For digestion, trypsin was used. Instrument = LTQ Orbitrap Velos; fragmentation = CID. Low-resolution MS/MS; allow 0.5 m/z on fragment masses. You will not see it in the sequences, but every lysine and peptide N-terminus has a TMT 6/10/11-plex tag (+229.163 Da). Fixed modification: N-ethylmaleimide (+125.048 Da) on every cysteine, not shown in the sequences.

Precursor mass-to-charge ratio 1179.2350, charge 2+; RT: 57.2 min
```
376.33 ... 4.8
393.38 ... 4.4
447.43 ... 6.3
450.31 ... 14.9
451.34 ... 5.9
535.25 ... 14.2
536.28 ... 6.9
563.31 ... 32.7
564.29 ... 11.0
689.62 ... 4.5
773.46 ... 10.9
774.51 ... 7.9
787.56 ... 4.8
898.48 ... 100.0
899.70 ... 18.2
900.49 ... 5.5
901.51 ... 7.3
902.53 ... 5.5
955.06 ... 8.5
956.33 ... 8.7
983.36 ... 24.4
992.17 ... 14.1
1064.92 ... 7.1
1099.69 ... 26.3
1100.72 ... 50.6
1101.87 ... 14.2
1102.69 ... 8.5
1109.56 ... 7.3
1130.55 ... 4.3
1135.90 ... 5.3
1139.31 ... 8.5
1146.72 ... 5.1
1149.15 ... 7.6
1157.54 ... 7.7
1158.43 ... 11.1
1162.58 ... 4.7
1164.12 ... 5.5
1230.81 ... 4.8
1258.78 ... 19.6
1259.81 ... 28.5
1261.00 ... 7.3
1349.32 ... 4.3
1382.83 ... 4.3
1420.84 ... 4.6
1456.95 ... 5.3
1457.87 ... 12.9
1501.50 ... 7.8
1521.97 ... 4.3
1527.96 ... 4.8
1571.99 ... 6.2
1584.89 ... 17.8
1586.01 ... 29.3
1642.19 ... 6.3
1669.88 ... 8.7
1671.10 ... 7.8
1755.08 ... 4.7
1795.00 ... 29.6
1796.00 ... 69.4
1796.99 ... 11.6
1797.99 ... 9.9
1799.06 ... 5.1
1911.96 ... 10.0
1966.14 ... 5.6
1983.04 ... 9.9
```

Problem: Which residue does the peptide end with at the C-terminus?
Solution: K, that is, lysine.

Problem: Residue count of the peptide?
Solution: It has 16 residues.

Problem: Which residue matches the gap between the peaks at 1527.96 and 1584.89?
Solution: Gap 56.93: glycine (G), residue mass 57.02.

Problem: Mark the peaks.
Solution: 376.33 (y1+), 447.43 (y2+), 787.56 (y5+), 1099.69 (y8+), 1527.96 (y10+), 1584.89 (y11+), 1795.00 (y13+), 898.48 (y13++), 955.06 (y14++), 983.36 (y15++), 393.38 (b1+), 450.31 (b2+), 563.31 (b3+), 773.46 (b5+), 1258.78 (b8+), 1669.88 (b12+), 956.33 (b14++), 535.25 (a3+), 1230.81 (a8+), 451.34 (b2+ iso1), 564.29 (b3+ iso1)

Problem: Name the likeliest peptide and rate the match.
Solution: YGIPIGAKPTNVQLAK (99%)

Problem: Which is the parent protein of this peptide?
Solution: von Willebrand factor A domain-containing protein 8 (Vwa8, Q8CC88), residues 1022 to 1037.

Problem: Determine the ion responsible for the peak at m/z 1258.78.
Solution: What appears at m/z 1258.78 is b8+, namely the first 8 residues (YGIPIGAK), charge 1+.